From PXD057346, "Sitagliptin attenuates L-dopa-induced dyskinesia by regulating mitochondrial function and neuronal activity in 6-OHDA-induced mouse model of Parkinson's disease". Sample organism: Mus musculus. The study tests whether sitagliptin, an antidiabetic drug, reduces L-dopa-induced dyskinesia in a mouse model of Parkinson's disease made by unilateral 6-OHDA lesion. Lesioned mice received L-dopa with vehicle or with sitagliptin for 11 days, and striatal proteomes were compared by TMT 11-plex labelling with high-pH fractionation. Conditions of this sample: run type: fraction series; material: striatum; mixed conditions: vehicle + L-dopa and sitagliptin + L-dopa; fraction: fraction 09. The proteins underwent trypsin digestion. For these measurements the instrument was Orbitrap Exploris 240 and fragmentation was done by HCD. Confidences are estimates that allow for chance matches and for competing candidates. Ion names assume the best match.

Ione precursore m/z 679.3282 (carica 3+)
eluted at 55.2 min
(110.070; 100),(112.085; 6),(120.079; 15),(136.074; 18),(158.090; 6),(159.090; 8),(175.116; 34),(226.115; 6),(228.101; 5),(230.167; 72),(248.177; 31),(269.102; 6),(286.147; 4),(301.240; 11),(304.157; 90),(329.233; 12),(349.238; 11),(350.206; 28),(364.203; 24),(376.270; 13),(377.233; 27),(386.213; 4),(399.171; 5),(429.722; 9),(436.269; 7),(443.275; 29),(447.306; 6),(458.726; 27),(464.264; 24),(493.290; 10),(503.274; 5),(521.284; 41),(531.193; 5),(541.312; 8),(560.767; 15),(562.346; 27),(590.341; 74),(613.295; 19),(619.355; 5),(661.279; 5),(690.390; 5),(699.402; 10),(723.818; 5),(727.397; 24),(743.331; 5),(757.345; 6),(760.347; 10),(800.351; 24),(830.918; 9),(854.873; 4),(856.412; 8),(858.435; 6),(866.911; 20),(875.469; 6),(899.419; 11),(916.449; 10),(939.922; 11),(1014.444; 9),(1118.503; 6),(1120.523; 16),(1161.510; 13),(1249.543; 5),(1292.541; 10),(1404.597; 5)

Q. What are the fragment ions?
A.
110.070 immonium H
304.157 y2
590.341 b3
230.167 cleaved tag
175.116 y1
443.275 b2
562.346 a3
458.726 y8²⁺
727.397 b4
364.203 b4²⁺
800.351 y7-NH3
866.911 b13²⁺
1120.523 b7
560.767 b7²⁺
120.079 immonium F
1161.510 y10-NH3
329.233 b1
899.419 y8-NH3
301.240 a1
699.402 a4
916.449 y8
1292.541 y11-NH3
1014.444 y9-NH3
429.722 b5²⁺
858.435 b5
112.085 immonium R-NH3
158.090 y1-NH3
269.102 internal HM
743.331 y6-NH3
399.171 internal NFH
531.193 internal HMFD
723.818 y12²⁺
286.147 y2-H2O

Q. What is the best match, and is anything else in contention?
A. (tmt)-VNFHMFDVGGQRDER, almost certain

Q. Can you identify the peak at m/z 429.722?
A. The peak at m/z 429.722 is b5²⁺: the first 5 residues (VNFHM), charge 2+.

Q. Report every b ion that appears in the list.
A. b1, b2, b3, b4, b5, b7 and b13.